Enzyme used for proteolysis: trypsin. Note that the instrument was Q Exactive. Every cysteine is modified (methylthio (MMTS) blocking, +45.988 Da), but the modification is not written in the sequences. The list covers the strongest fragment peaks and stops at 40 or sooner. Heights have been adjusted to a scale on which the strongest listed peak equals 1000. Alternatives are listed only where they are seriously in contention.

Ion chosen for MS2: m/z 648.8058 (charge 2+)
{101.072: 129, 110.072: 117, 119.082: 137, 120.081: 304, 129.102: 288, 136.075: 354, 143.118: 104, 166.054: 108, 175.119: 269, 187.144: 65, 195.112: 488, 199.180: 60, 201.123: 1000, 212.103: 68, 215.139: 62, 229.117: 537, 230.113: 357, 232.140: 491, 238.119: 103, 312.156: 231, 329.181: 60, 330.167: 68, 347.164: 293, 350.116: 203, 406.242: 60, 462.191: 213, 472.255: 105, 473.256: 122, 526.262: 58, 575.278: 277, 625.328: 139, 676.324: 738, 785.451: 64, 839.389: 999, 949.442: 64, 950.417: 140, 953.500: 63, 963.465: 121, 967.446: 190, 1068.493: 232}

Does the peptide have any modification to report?
No modification to report.

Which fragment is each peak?
y(1) at 175.12, y(2) at 232.14, y(3) at 347.16, y(4) at 462.19, y(5) at 575.28, y(6) at 676.32, y(7) at 839.39, y(8) at 967.45, y(9) at 1068.49, b(2) at 229.12, b(3) at 330.17, y(8)-H2O at 949.44, y(8)-NH3 at 950.42, b(3)-H2O at 312.16, a(2) at 201.12, int(LT-CO) at 187.14, int(TQ-H2O) at 212.10, int(LT) at 215.14, int(TQ) at 230.11, Q immonium at 101.07, Y immonium at 136.08

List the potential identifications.
DLTQYTLDDGR, probability 99%